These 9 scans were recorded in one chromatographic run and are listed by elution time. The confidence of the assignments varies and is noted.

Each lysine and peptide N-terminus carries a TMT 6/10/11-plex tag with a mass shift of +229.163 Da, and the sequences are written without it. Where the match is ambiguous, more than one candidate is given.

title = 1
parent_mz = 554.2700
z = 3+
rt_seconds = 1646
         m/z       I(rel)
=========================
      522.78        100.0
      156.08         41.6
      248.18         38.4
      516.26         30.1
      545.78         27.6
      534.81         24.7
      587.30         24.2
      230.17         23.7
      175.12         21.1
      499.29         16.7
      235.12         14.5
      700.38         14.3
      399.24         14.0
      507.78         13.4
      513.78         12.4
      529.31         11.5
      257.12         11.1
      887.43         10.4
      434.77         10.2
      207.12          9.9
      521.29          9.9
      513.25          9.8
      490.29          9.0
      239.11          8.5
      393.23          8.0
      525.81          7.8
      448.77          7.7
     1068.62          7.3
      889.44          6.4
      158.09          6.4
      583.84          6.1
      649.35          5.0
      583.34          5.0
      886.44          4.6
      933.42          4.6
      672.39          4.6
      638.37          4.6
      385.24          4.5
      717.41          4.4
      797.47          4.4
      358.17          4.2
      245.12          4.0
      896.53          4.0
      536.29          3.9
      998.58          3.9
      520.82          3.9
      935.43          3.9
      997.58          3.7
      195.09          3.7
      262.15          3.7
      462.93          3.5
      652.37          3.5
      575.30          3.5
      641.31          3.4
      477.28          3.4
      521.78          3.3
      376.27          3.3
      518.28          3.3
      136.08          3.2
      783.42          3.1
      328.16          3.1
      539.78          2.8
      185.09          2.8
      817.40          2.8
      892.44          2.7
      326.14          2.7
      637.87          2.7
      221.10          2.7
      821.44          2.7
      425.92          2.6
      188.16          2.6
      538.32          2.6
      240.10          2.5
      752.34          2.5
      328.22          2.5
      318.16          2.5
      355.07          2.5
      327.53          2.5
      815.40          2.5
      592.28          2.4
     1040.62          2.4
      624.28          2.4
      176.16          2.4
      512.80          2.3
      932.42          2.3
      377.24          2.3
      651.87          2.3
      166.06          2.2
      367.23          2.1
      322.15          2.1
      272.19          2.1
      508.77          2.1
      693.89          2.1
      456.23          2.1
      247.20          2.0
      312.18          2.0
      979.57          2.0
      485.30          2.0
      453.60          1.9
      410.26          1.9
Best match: YQQQDQQGGSHR [90%]
Calculated mass: 1659.7916 Da; Bonds covered: 9 of 11; Precursor neutral mass: 1659.788 Da
Fragment ions: 136.08 (imm(Y)), 158.09 (y1-17), 175.12 (y1), 230.17 (tag ion), 312.18 (y2), 393.23 (b1), 456.23 (y4), 513.25 (y5), 521.29 (b2), 624.28 (y6-17), 641.31 (y6), 649.35 (b3), 752.34 (y7-17), 892.44 (b5)

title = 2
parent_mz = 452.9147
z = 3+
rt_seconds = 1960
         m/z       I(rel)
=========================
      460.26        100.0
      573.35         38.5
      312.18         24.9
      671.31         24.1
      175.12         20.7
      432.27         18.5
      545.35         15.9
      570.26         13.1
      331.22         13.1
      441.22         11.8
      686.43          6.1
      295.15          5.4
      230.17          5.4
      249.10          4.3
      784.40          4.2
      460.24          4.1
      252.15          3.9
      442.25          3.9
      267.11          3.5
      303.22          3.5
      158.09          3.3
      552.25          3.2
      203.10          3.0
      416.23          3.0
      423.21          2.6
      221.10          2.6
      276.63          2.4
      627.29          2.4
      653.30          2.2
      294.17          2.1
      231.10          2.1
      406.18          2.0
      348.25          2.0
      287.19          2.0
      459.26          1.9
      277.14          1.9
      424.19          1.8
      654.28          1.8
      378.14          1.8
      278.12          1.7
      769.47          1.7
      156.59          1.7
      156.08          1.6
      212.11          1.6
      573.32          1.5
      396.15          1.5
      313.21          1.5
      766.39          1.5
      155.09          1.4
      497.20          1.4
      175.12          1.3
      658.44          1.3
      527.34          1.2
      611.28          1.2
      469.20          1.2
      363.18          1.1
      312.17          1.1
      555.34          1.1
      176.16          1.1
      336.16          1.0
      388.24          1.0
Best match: TEILTEEHR [99%]
Calculated mass: 1355.7248 Da; Bonds covered: 8 of 8; Precursor neutral mass: 1355.722 Da
Fragment ions: 156.59 (y2^2), 158.09 (y1-17), 175.12 (y1), 203.10 (internal TE-28), 212.11 (y3-18^2), 230.17 (tag ion), 231.10 (internal TE), 249.10 (internal EH-18), 267.11 (internal EH), 276.63 (y4-18^2), 294.17 (y2-18), 295.15 (y2-17), 303.22 (a1), 312.18 (y2), 331.22 (b1), 336.16 (y5^2), 378.14 (internal EEH-18), 396.15 (internal EEH), 423.21 (y3-18), 424.19 (y3-17), 432.27 (a2), 441.22 (y3), 442.25 (b2-18), 460.26 (b2), 497.20 (internal TEEH), 545.35 (a3), 552.25 (y4-18), 555.34 (b3-18), 570.26 (y4), 573.35 (b3), 653.30 (y5-18), 654.28 (y5-17), 658.44 (a4), 671.31 (y5), 686.43 (b4), 766.39 (y6-18), 769.47 (b5-18), 784.40 (y6)

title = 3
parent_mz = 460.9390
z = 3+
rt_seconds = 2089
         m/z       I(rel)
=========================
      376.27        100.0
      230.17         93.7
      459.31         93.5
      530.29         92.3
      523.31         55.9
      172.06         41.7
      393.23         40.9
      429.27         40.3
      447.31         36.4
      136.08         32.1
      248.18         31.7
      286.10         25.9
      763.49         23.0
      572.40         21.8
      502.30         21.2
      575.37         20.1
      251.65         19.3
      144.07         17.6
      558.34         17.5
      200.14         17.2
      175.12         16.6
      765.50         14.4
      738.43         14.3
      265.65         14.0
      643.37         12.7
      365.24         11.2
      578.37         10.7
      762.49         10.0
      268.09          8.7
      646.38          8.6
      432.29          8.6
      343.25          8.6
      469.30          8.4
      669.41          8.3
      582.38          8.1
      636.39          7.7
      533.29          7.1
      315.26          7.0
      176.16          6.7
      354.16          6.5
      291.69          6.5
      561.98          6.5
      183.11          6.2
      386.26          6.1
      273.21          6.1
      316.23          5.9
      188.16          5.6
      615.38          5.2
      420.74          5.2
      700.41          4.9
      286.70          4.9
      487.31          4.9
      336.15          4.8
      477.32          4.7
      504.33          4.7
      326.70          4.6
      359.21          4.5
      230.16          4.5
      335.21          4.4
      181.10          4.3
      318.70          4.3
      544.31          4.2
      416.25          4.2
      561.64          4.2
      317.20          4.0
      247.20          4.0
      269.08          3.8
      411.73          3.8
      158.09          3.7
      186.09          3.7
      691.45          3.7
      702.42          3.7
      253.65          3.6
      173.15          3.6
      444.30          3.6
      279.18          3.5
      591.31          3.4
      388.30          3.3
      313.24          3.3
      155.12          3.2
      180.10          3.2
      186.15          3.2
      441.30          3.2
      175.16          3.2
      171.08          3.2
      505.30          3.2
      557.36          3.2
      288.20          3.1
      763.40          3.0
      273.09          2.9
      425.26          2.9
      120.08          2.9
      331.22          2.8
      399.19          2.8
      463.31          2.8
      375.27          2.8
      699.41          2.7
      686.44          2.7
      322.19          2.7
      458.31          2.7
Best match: YHIYQAK [85%]
Calculated mass: 1379.7967 Da; Bonds covered: 6 of 6; Precursor neutral mass: 1379.795 Da
Fragment ions: 136.08 (imm(Y)), 230.17 (tag ion), 265.65 (b2^2), 322.19 (b3^2), 365.24 (a1), 376.27 (y1), 393.23 (b1), 447.31 (y2), 502.30 (a2), 530.29 (b2), 557.36 (y3-18), 558.34 (y3-17), 575.37 (y3), 615.38 (a3), 643.37 (b3), 738.43 (y4)

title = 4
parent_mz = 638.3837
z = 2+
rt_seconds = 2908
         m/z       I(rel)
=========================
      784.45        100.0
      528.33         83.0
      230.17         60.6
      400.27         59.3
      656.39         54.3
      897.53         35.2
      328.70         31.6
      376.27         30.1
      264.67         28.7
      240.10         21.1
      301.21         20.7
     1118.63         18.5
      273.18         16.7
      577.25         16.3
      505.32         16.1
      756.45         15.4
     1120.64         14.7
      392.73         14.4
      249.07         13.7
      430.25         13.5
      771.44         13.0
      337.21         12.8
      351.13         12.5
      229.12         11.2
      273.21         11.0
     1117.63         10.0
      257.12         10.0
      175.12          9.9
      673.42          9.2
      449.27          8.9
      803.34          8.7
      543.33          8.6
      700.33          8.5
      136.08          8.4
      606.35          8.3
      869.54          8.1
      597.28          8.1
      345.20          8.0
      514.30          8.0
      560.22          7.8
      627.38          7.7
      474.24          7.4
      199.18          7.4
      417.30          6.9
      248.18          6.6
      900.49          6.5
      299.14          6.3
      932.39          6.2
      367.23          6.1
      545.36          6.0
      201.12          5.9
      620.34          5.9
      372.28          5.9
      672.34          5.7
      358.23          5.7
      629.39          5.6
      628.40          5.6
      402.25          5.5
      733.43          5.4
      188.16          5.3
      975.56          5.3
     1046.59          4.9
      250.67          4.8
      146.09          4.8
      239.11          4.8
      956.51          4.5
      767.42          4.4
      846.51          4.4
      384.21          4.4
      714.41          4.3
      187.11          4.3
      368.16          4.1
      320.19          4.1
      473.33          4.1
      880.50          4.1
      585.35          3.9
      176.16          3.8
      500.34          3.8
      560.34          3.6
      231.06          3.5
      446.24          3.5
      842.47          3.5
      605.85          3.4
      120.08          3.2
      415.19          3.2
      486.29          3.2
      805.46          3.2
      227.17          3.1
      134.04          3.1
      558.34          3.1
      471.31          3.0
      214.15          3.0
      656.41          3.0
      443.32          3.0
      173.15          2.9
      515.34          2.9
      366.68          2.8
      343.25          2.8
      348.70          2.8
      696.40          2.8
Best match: AEIIDEK [85%]
Calculated mass: 1274.7488 Da; Bonds covered: 6 of 6; Organism: Drosophila melanogaster; Precursor neutral mass: 1274.753 Da
Fragment ions: 230.17 (tag ion), 273.21 (a1), 301.21 (b1), 376.27 (y1), 402.25 (a2), 430.25 (b2), 505.32 (y2), 515.34 (a3), 543.33 (b3), 620.34 (y3), 656.41 (b4), 733.43 (y4), 771.44 (b5), 846.51 (y5), 900.49 (b6), 975.56 (y6)

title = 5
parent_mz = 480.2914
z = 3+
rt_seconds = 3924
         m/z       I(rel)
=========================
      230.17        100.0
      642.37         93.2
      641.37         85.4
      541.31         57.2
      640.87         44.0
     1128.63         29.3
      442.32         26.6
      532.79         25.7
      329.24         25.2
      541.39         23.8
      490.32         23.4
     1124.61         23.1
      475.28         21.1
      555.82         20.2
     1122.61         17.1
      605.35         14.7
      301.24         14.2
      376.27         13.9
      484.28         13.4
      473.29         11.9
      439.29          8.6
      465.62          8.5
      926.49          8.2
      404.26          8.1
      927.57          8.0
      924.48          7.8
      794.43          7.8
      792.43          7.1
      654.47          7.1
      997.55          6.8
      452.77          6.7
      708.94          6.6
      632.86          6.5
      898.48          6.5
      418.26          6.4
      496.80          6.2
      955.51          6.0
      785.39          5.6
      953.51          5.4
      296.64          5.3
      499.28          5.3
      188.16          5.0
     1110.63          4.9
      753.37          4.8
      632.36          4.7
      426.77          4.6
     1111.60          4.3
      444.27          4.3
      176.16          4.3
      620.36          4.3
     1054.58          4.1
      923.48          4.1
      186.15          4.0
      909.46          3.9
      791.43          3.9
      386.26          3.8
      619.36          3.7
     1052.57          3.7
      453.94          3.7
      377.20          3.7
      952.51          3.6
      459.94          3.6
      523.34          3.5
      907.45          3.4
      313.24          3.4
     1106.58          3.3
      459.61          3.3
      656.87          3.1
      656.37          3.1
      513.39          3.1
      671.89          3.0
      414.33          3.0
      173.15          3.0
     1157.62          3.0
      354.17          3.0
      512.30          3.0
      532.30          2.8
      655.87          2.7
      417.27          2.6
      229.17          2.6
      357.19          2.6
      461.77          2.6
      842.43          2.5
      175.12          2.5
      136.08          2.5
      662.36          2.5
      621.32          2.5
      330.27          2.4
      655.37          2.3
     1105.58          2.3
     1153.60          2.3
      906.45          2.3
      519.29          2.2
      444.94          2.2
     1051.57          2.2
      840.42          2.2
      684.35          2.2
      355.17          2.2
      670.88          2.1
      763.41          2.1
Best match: not identified
Precursor neutral mass: 1437.852 Da

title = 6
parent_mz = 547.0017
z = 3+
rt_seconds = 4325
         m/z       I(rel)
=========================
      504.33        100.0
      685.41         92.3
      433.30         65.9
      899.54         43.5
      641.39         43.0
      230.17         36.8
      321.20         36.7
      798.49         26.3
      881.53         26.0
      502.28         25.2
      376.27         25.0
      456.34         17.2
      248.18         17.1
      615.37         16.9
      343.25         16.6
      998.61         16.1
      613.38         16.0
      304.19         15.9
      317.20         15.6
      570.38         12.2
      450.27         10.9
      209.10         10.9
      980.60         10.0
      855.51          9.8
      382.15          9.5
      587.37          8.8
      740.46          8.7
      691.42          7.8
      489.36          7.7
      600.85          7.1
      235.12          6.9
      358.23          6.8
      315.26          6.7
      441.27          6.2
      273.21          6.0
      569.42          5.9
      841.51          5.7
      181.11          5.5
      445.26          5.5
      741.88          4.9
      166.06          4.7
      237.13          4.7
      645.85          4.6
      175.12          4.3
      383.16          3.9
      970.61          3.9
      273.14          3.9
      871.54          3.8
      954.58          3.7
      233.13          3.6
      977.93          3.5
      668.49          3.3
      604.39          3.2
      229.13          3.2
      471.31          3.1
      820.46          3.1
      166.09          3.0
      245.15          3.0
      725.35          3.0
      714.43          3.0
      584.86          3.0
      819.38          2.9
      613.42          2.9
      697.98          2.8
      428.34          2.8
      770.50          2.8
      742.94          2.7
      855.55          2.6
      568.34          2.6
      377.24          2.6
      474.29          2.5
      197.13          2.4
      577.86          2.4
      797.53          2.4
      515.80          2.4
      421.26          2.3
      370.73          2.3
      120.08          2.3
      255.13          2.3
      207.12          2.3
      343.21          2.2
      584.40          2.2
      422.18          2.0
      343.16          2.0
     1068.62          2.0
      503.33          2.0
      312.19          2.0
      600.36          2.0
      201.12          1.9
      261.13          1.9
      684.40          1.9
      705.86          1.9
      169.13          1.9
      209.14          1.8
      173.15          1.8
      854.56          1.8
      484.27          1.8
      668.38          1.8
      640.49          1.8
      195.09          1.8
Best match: LIDVAGTLNHK [55%]
Precursor neutral mass: 1637.983 Da
Fragment ions: 230.17 (tag ion), 315.26 (a1), 343.25 (b1), 370.73 (y4^2), 376.27 (y1), 421.26 (y5^2), 428.34 (a2), 456.34 (b2), 740.46 (y4), 770.50 (a6), 798.49 (b6), 841.51 (y5), 871.54 (a7), 881.53 (b7-18), 899.54 (b7)

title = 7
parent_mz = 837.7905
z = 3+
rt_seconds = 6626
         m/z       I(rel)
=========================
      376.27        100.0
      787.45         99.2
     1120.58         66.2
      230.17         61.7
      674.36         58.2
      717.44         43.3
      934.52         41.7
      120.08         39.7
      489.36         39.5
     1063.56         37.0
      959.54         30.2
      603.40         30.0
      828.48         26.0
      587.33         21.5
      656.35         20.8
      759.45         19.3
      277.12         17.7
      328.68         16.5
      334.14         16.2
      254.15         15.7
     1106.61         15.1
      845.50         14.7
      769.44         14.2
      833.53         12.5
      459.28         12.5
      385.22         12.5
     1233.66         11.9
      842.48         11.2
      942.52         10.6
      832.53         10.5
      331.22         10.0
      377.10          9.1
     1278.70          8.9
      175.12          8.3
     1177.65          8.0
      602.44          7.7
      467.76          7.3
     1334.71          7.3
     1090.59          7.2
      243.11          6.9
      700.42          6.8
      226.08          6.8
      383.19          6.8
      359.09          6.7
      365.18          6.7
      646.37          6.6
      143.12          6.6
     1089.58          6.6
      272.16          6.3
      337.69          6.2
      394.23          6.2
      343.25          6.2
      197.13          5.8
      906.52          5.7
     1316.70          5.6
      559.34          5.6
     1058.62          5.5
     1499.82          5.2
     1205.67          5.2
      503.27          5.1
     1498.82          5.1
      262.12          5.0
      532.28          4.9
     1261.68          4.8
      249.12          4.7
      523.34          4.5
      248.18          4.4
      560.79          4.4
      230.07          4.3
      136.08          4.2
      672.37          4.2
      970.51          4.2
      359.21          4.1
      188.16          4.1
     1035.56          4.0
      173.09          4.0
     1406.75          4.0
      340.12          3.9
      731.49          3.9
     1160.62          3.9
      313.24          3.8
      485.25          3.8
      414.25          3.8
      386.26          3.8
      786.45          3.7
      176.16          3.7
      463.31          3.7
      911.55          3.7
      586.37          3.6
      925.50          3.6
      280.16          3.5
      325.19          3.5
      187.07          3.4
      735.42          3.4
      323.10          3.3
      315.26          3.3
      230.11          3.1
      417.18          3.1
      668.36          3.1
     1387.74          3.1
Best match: TQQSIFEGITAFNQNNLK [99%]
Calculated mass: 2510.3535 Da; Bonds covered: 17 of 17; Precursor neutral mass: 2510.350 Da
Fragment ions: 120.08 (imm(F)), 173.09 (internal TA), 187.07 (internal EG), 230.17 (tag ion), 243.11 (internal NQ), 249.12 (internal FE-28), 254.15 (internal GIT-18), 262.12 (internal FN), 272.16 (internal GIT), 277.12 (internal FE), 331.22 (b1), 334.14 (internal FEG), 376.27 (y1), 459.28 (b2), 489.36 (y2), 559.34 (a3), 586.37 (y3-17), 587.33 (b3), 603.40 (y3), 646.37 (a4), 656.35 (b4-18), 674.36 (b4), 700.42 (y4-17), 717.44 (y4), 759.45 (a5), 769.44 (b5-18), 787.45 (b5), 828.48 (y5-17), 845.50 (y5), 906.52 (a6), 934.52 (b6), 942.52 (y6-17), 959.54 (y6), 1035.56 (a7), 1063.56 (b7), 1089.58 (y7-17), 1090.59 (y7-17 isotope), 1106.61 (y7), 1120.58 (b8), 1160.62 (y8-17), 1177.65 (y8), 1205.67 (a9), 1233.66 (b9), 1261.68 (y9-17), 1278.70 (y9), 1316.70 (b10-18), 1334.71 (b10), 1387.74 (b11-18)

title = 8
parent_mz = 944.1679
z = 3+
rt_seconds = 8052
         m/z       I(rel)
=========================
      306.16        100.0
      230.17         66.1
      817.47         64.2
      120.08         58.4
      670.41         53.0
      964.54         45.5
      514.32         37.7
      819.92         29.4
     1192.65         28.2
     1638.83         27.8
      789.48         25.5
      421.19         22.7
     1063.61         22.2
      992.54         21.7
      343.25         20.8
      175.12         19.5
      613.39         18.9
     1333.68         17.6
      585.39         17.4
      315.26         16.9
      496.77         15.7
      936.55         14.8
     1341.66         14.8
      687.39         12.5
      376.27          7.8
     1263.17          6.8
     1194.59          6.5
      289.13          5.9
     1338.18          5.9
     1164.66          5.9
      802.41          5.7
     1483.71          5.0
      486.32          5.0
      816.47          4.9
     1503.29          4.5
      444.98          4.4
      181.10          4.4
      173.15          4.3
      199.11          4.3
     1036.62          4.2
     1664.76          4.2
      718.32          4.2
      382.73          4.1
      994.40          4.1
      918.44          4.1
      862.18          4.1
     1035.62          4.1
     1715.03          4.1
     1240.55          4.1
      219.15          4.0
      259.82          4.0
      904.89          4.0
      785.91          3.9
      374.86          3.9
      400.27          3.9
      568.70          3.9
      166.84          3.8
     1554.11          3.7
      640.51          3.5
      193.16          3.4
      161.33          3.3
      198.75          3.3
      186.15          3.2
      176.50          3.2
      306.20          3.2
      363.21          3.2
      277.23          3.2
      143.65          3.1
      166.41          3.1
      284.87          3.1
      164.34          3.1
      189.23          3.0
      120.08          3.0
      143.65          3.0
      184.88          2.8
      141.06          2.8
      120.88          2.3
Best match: IGNVGFFVEPTVFSDVKDDMR [99%]
Calculated mass: 2829.4777 Da; Bonds covered: 15 of 20; Precursor neutral mass: 2829.482 Da
Fragment ions: 120.08 (imm(F)), 175.12 (y1), 181.10 (internal PT-18), 199.11 (internal PT), 230.17 (tag ion), 289.13 (y2-17), 306.16 (y2), 315.26 (a1), 343.25 (b1), 400.27 (b2), 421.19 (y3), 486.32 (a3), 496.77 (y6^2), 514.32 (b3), 585.39 (a4), 613.39 (b4), 670.41 (b5), 687.39 (internal DVKD), 789.48 (a6), 817.47 (b6), 819.92 (y12^2), 936.55 (a7), 964.54 (b7), 992.54 (y6), 1035.62 (a8), 1036.62 (a8 isotope), 1063.61 (b8), 1164.66 (a9), 1192.65 (b9), 1194.59 (y8), 1263.17 (b19^2), 1341.66 (y9), 1638.83 (y12)

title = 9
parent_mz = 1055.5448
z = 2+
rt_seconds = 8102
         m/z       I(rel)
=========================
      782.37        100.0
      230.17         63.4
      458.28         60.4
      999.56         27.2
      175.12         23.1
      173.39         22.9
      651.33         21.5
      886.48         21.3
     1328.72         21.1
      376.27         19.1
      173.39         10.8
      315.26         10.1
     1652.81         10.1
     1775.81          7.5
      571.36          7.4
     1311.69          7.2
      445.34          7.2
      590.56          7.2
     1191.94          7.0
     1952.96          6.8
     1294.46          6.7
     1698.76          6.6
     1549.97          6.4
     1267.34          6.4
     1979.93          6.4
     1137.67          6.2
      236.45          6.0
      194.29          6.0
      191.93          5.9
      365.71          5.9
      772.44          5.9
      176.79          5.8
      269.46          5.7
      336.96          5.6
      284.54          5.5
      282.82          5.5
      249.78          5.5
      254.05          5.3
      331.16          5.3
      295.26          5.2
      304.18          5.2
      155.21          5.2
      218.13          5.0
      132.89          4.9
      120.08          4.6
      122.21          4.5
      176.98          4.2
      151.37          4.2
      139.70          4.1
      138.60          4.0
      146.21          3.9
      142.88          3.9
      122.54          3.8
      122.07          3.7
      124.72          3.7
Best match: LDLSNNLITDMPTFMR [95%]
Calculated mass: 2109.0801 Da; Bonds covered: 8 of 15; Precursor neutral mass: 2109.075 Da
Fragment ions: 120.08 (imm(F)), 175.12 (y1), 230.17 (tag ion), 315.26 (a1), 458.28 (b2), 571.36 (b3), 651.33 (y5), 772.44 (b5), 782.37 (y6), 886.48 (b6), 999.56 (b7), 1311.69 (b10-17), 1328.72 (b10), 1652.81 (y14)

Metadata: Sample species: Drosophila melanogaster. The sample was digested using trypsin. Mass spectrometer: Orbitrap Fusion. Fragmentation method: HCD.